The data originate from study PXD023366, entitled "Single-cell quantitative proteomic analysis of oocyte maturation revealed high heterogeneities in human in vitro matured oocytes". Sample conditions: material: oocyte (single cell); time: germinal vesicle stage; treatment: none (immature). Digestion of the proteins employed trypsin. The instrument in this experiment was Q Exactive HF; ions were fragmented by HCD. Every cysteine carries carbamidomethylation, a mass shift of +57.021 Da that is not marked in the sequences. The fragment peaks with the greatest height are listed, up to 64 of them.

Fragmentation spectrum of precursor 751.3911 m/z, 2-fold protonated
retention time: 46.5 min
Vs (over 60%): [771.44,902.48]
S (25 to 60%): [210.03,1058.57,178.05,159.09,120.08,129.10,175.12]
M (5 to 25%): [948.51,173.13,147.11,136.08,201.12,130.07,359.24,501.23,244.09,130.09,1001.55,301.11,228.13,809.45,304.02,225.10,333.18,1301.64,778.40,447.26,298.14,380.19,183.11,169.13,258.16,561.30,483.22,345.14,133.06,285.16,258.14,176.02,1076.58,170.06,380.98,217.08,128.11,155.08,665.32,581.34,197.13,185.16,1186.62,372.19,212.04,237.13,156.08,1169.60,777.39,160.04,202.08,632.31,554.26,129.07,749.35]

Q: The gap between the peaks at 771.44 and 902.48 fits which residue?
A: Gap of 131.04 observed, consistent with residue mass 131.04 for methionine (M).

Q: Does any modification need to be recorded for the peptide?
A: No, none to report.

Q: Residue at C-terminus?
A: R = arginine.

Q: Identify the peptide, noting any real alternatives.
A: VTDQGVMPLSDALR
Confidence in the match: 99%

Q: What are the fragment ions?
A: 173.13 [a2], 175.12 [y1], 183.11 [b2-H2O], 201.12 [b2], 217.08 [int(TD)], 244.09 [int(DQ)], 285.16 [int(QGV)], 298.14 [b3-H2O], 301.11 [int(DQG)], 345.14 [int(TDQ)], 359.24 [y3], 483.22 [b5-H2O], 501.23 [b5], 561.30 [y5], 771.44 [y7], 902.48 [y8], 1001.55 [y9], 1058.57 [y10], 1169.60 [y11-NH3], 1186.62 [y11], 1301.64 [y12]

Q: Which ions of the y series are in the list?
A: y1, y3, y5, y7, y8, y9, y10, y11 and y12.

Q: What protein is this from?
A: NACHT, LRR and PYD domains-containing protein 5 (NLRP5, P59047), residues 906 to 919.

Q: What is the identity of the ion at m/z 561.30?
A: Ion: y5. m/z: 561.30. Corresponds to the last 5 residues (SDALR), charge 1+.

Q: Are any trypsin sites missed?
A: No missed sites.